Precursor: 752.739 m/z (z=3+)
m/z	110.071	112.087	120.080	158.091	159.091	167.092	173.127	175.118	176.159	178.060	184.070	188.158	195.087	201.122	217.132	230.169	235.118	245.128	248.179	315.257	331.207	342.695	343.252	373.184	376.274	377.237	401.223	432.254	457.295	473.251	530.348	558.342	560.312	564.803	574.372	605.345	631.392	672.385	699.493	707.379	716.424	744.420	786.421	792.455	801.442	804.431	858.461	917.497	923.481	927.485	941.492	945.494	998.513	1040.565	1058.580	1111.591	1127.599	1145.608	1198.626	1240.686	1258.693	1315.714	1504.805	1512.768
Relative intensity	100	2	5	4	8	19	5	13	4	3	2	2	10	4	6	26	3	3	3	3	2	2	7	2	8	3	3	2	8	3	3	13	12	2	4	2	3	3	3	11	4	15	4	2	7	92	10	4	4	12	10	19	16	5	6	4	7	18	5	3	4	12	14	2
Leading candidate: [TMT6plex]-LNTWGGSLSIGHPFGATGVR
Reliability: 99%
PTMs: a TMT 6/10/11-plex tag on the N-terminus; Chemical formula: C99[13C]4H159N28[15N]O28; Calculated mass: 2255.2014 Da; Bond coverage: 17 of 19; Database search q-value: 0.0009; Observed mass: 2255.195 Da; Residues the ladder does not order: G15-A16, G18-V19
Fragment annotation: immonium H (110.071) | y8 (804.431) | tag ion (230.169) | internal-GH-CO (167.092) | b7 (945.494) | b9 (1145.608) | y10 (998.513) | b4 (744.420) | b3 (558.342) | y1 (175.118) | b7-H2O (927.485) | b11 (1315.714) | y6 (560.312) | y7 (707.379) | b6 (858.461) | internal-GH (195.087) | y9 (941.492) | b2 (457.295) | immonium W (159.091) | b9-H2O (1127.599) | b5 (801.442) | b1 (343.252) | b8 (1058.580) | internal-PF-CO (217.132) | b8-H2O (1040.565) | internal-SL-CO (173.127) | immonium F (120.080) | y12 (1198.626) | y9-H2O (923.481) | b10 (1258.693) | y11 (1111.591) | y8-H2O (786.421) | internal-SL (201.122) | a4 (716.424) | y1-NH3 (158.091) | a7 (917.497) | b10-H2O (1240.686) | internal-PF (245.128) | a1 (315.257) | a3 (530.348) | internal-HP (235.118) | y4 (432.254) | internal-PFGA (373.184) | immonium R-NH3 (112.087) | y3 (331.207)

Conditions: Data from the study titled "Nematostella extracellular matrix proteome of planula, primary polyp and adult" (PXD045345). The analysed material came from Nematostella vectensis. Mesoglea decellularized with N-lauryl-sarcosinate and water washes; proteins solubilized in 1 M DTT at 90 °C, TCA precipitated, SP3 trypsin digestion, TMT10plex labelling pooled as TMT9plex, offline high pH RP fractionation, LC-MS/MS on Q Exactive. Experimental condition: material: decellularized mesoglea (extracellular matrix). The proteins underwent trypsin digestion. The experiment used Q Exactive as its mass spectrometer.